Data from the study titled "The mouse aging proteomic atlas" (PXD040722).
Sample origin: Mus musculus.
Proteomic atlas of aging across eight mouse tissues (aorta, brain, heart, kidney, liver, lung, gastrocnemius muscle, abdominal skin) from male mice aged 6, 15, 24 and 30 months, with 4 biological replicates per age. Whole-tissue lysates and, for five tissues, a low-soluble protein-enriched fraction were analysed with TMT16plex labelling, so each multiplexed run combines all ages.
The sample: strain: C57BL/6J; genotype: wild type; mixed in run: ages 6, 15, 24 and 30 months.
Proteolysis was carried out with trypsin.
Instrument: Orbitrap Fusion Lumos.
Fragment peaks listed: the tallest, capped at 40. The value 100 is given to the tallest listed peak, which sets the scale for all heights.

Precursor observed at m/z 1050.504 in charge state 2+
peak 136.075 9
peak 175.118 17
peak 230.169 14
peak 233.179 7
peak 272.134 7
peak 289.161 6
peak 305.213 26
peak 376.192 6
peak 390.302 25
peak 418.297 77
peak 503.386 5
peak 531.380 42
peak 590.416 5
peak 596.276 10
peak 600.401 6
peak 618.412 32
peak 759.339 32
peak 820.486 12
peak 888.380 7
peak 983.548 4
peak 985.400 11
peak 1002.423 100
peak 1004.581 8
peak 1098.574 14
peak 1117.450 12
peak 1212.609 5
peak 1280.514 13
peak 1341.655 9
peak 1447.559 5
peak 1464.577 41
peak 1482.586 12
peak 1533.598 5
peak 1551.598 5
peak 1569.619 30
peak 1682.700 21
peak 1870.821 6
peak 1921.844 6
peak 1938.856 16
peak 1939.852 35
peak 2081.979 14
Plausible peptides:
- (+304.21)-LISW(+15.99)YDNEYGYSNR (0.90)
Calculated mass: 2098.9921 Da | Share of listed intensity explained: 84% | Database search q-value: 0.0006 | Neutral mass: 2098.993 Da
Matched peaks: 175.12 y1 +R | 289.16 y2 +N | 376.19 y3 +S | 596.28 y5 +GY | 759.34 y6 +Y | 888.38 y7 +E | 1002.42 y8 +N | 1117.45 y9 +D | 1280.51 y10 +Y | 1482.59 y11 +W(+15.99) | 1569.62 y12 +S | 1682.70 y13 +I | 418.30 b1 +(+304.21)-L | 531.38 b2 +I | 618.41 b3 +S | 820.49 b4 +W(+15.99) | 983.55 b5 +Y | 1098.57 b6 +D | 1212.61 b7 +N | 1341.66 b8 +E | 272.13 y2-NH3 | 985.40 y8-NH3 | 1464.58 y11-H2O | 1551.60 y12-H2O | 600.40 b3-H2O | 390.30 a1 | 503.39 a2 | 590.42 a3 | 136.08 imm(Y) | 305.21 intact tag